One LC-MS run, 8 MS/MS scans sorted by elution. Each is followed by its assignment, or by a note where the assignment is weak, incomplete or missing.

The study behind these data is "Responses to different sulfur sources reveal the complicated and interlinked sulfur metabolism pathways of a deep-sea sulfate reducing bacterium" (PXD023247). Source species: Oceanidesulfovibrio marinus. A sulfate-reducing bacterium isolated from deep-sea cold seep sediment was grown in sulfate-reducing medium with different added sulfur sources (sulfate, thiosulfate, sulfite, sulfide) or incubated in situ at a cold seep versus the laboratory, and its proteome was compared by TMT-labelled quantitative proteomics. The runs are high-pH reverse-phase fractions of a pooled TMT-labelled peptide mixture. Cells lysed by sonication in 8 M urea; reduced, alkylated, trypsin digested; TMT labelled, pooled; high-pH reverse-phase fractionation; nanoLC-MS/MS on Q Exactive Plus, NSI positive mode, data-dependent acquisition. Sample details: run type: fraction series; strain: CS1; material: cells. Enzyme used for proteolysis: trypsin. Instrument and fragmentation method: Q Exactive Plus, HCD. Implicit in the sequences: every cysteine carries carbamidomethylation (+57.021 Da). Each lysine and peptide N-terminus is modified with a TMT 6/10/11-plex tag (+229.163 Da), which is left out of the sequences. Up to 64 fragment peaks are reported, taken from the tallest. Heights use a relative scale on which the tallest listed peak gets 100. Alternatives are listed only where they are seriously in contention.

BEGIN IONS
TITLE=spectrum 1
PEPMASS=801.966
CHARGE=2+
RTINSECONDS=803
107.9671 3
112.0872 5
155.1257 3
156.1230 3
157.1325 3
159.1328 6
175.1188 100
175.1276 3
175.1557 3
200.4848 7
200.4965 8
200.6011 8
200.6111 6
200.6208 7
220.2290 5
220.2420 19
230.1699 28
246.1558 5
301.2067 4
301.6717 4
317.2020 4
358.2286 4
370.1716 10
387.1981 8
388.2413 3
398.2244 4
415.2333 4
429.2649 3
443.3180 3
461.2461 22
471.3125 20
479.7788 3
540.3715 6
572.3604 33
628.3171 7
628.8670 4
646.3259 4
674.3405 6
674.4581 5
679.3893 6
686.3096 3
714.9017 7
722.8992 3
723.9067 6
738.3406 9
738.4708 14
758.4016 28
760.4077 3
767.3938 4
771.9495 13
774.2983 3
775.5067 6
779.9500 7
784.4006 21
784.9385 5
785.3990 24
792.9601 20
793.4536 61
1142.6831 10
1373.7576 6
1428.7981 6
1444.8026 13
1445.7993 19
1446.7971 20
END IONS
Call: SKEPIENTAR, probability 0.60 / another sequence or form, probability 0.40
Fragment ions: 112.0872 is imm. R-NH3 | 175.1188 is y1 | 230.1699 is tag ion | 246.1558 is y2 | 317.2020 is b1 | 461.2461 is y4 | 628.8670 is b7^2 | 674.4581 is b2 | 679.3893 is b8^2 | 714.9017 is b9^2 | 775.5067 is a3 | 792.9601 is precursor-H2O^2 | 793.4536 is precursor-NH3^2 | 1142.6831 is b6 | 1428.7981 is b9

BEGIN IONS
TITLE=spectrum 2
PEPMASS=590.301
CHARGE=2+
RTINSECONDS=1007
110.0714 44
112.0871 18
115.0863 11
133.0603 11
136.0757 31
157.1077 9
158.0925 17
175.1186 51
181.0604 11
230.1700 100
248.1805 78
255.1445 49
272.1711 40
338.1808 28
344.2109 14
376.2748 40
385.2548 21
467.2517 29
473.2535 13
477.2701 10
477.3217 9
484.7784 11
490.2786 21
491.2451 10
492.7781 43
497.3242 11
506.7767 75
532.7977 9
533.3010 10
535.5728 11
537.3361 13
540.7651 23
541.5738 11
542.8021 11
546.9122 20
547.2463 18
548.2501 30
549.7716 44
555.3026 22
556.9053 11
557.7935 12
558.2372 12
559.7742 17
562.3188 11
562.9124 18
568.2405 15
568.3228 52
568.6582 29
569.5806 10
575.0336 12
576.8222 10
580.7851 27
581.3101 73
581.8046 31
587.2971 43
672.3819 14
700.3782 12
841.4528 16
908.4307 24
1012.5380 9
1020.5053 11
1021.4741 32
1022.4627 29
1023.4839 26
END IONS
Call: DQNSPAYR, probability 0.35 / another sequence or form, probability 0.65
Fragment ions: 112.0871 is imm. R-NH3 | 136.0757 is imm. Y | 157.1077 is y1-H2O | 158.0925 is y1-NH3 | 175.1186 is y1 | 230.1700 is tag ion | 338.1808 is y2 | 473.2535 is b2 | 587.2971 is b3

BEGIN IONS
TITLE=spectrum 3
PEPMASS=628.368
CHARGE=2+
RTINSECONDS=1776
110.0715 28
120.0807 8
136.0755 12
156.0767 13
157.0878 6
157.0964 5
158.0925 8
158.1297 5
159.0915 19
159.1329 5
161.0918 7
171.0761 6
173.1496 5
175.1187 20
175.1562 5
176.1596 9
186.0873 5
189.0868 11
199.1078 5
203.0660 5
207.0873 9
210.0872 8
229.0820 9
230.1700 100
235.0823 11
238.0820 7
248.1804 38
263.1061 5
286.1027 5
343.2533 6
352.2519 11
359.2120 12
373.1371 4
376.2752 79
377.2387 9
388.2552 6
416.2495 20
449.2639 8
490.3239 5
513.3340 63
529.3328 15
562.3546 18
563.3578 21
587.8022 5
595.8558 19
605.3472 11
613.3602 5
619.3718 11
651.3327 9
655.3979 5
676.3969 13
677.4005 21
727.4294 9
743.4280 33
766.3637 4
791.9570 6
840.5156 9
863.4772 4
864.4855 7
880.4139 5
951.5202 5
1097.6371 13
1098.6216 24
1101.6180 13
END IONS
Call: no confident match

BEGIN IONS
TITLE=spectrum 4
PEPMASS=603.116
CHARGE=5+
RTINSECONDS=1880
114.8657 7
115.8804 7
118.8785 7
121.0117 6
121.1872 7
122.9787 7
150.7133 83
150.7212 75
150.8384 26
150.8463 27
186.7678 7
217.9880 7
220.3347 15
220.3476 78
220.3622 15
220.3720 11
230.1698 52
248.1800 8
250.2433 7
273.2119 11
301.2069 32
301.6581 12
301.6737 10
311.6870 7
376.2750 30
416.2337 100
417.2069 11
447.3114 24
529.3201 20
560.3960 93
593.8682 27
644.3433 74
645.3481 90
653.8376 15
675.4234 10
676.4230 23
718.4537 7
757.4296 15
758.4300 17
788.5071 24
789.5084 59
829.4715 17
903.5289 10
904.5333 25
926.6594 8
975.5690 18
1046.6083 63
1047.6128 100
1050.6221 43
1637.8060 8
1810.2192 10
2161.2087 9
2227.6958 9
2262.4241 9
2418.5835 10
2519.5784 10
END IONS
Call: no reliable match

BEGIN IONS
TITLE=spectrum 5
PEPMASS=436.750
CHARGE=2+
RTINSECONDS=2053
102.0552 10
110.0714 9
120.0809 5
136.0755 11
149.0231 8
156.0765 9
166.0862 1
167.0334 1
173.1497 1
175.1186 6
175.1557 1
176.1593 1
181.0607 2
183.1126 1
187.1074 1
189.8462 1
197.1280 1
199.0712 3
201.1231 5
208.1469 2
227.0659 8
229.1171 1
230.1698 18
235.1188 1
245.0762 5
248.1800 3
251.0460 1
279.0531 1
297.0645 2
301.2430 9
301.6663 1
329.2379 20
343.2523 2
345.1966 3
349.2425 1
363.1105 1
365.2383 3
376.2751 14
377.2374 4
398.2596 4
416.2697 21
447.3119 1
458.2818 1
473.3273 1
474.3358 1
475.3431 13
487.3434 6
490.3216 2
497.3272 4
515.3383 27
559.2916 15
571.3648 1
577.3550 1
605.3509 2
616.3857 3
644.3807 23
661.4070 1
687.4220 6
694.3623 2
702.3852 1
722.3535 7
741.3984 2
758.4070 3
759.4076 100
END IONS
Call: none found

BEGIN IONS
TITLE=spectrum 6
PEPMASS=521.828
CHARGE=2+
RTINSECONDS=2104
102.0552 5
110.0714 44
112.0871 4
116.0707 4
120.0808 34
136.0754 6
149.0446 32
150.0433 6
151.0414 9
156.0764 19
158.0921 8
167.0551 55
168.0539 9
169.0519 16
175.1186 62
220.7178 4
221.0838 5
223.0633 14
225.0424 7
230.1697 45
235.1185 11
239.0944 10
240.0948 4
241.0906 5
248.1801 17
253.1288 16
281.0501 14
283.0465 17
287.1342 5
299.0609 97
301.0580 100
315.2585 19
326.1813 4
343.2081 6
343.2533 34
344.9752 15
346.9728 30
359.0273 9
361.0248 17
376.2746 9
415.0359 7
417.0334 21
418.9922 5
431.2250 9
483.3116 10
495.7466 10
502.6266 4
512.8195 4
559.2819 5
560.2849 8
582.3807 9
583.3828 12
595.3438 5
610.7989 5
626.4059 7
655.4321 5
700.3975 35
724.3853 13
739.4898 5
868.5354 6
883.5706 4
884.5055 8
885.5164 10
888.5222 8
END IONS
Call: LPVSLER, probability 0.50 / another sequence or form, probability 0.50
Fragment ions: 102.0552 is imm. E | 112.0871 is imm. R-NH3 | 158.0921 is y1-NH3 | 175.1186 is y1 | 230.1697 is tag ion | 287.1342 is y2-NH3 | 315.2585 is a1 | 343.2533 is b1 | 512.8195 is precursor-H2O^2 | 626.4059 is b4 | 700.3975 is y6 | 739.4898 is b5 | 868.5354 is b6

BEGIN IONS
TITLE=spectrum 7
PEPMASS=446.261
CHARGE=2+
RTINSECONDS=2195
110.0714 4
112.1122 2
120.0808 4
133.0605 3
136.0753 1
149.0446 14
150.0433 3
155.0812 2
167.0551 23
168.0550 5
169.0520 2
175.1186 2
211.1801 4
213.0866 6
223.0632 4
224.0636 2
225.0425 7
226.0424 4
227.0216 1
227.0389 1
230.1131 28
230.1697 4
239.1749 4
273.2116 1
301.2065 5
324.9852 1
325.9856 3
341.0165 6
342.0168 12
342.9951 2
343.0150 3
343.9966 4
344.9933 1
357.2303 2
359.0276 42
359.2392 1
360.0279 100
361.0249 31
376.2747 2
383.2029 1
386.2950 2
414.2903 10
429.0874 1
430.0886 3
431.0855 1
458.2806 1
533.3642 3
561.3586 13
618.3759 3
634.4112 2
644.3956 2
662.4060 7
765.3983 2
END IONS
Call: not identified

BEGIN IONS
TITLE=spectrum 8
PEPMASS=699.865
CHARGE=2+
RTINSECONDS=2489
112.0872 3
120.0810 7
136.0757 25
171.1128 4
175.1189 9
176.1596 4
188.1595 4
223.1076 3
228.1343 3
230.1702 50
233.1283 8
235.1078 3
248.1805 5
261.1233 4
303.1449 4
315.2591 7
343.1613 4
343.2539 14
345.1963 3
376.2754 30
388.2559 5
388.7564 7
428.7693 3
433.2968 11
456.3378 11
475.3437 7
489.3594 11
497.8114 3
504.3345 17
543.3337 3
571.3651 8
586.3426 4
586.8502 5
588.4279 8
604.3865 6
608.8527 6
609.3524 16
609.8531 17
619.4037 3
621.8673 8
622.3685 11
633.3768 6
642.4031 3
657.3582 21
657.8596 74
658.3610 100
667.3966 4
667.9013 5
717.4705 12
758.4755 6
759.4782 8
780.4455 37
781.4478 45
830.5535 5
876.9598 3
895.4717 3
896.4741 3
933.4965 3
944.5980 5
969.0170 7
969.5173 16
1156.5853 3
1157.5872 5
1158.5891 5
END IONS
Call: unassigned